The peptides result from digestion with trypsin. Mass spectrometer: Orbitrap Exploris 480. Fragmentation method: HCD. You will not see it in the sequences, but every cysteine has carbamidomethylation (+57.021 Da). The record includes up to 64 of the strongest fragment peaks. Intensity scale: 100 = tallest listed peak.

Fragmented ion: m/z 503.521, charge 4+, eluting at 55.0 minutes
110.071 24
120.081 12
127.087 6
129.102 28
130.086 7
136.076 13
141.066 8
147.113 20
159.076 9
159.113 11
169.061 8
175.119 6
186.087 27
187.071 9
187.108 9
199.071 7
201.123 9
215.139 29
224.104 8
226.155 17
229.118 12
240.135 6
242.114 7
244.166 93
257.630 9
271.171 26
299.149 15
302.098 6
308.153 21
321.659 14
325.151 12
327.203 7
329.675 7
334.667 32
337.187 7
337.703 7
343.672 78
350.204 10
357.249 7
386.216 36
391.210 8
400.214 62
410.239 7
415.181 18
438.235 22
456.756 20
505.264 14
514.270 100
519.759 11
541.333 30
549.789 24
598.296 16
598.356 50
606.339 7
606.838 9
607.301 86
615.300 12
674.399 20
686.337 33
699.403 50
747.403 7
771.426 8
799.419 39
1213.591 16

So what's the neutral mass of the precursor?
The calculation (m/z − 1.00728) × 4 returns 2010.055 Da.

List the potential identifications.
#1 RGYHTAILDADVTGPSIPK (0.99)

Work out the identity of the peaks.
immonium H (110.07); y1-18 (129.10); y1-17 (130.09); immonium Y (136.08); internal TG-18 (141.07); y1 (147.11); internal TG (159.08); internal DA (187.07); internal VT (201.12); internal GPS-18 (224.10); y2-18 (226.16); internal LD (229.12); internal GPS (242.11); y2 (244.17); b4^2+ (257.63); y5^2+ (271.17); b5-18^2+ (299.15); internal DAD (302.10); b5^2+ (308.15); b6-18^2+ (334.67); b6^2+ (343.67); y7^2+ (350.20); y3 (357.25); b7-18^2+ (391.21); b7^2+ (400.21); internal LDAD (415.18); b8^2+ (456.76); b9-18^2+ (505.26); b9^2+ (514.27); y5 (541.33); b10^2+ (549.79); b11-18^2+ (598.30); y6 (598.36); b11^2+ (607.30); b5 (615.30); b6 (686.34); y7 (699.40); a7 (771.43); b7 (799.42); b11 (1213.59)